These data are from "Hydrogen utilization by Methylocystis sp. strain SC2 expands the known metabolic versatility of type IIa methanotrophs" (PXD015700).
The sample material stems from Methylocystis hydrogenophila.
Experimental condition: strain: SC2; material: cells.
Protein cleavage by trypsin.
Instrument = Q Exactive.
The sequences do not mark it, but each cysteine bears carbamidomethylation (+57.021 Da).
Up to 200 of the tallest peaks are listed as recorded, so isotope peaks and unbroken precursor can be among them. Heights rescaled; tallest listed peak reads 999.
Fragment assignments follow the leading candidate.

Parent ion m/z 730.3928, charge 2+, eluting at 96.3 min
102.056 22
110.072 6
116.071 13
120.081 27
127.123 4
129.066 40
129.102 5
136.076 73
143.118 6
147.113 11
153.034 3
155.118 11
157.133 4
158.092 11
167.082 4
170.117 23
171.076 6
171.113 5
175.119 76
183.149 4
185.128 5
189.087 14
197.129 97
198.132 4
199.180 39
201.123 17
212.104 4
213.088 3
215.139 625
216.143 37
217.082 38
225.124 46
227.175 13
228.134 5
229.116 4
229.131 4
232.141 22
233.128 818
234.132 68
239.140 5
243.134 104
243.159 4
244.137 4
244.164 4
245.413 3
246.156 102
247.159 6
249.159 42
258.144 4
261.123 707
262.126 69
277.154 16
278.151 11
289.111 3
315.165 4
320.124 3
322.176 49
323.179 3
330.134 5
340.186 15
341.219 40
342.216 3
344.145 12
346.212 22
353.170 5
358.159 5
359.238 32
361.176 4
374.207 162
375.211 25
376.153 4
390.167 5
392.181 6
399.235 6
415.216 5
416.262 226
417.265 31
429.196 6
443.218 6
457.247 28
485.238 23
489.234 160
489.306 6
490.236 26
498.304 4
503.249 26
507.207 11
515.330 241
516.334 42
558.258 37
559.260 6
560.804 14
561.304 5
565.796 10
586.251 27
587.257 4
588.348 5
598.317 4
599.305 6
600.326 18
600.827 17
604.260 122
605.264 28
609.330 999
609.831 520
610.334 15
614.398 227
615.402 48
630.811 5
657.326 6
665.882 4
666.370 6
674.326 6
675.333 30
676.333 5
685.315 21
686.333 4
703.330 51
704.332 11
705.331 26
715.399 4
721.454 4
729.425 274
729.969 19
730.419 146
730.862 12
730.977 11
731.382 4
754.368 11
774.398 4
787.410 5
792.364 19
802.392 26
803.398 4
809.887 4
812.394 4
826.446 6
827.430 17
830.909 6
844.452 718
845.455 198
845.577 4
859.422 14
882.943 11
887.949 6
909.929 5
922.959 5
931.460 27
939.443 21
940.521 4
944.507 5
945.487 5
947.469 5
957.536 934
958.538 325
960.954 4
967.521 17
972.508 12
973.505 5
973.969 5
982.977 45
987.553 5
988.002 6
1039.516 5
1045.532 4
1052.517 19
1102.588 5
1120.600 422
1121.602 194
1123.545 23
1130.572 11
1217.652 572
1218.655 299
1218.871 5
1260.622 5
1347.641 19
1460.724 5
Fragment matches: 175.119 = y1 +R | 246.156 = y2 +A | 359.238 = y3 +I | 416.262 = y4 +G | 515.330 = y5 +V | 614.398 = y6 +V | 844.452 = y8 +DD | 957.536 = y9 +I | 1120.600 = y10 +Y | 560.804 = y10^2 | 1217.652 = y11 +P | 609.330 = y11^2 | 243.134 = b2 +EI | 340.186 = b3 +P | 503.249 = b4 +Y | 158.092 = y1-NH3 | 229.131 = y2-NH3 | 342.216 = y3-NH3 | 399.235 = y4-NH3 | 498.304 = y5-NH3 | 826.446 = y8-H2O | 827.430 = y8-NH3 | 1102.588 = y10-H2O | 600.326 = y11-H2O^2 | 225.124 = b2-H2O | 322.176 = b3-H2O | 485.238 = b4-H2O | 598.317 = b5-H2O | 102.056 = a1 | 215.139 = a2 | 143.118 = int GI-CO | 157.133 = int IA-CO | 171.113 = int GI | 185.128 = int IA | 201.123 = int ID-CO | 229.116 = int ID | 233.128 = int PY-CO | 249.159 = int YI-CO | 261.123 = int PY | 277.154 = int YI | 341.219 = int VGIA | 344.145 = int IDD | 374.207 = int IPY | 392.181 = int YID | 429.196 = int DDVV | 489.234 = int PYID | 507.207 = int YIDD | 604.260 = int PYIDD | 703.330 = int PYIDDV | 136.076 = imm Y | 216.143 = a2 iso1 | 234.132 = int PY-CO iso1 | 244.137 = b2 iso1 | 247.159 = y2 iso1 | 262.126 = int PY iso1 | 323.179 = b3-H2O iso1 | 375.211 = int IPY iso1 | 417.265 = y4 iso1 | 490.236 = int PYID iso1 | 516.334 = y5 iso1 | 561.304 = y10^2 iso1 | 600.827 = y11-H2O^2 iso1 | 605.264 = int PYIDD iso1 | 609.831 = y11^2 iso1 | 610.334 = y11^2 iso2 | 615.402 = y6 iso1 | 704.332 = int PYIDDV iso1 | 845.455 = y8 iso1 | 958.538 = y9 iso1 | 1121.602 = y10 iso1 | 1218.655 = y11 iso1
Hits:
1. EIPYIDDVVGIAR (almost certain)
Molecular formula: C66H106N16O21; Theoretical neutral mass: 1458.7718 Da; Error: -0.5 ppm; Intensity explained: 86%; Bond coverage: 10 of 12; Measured neutral mass: 1458.771 Da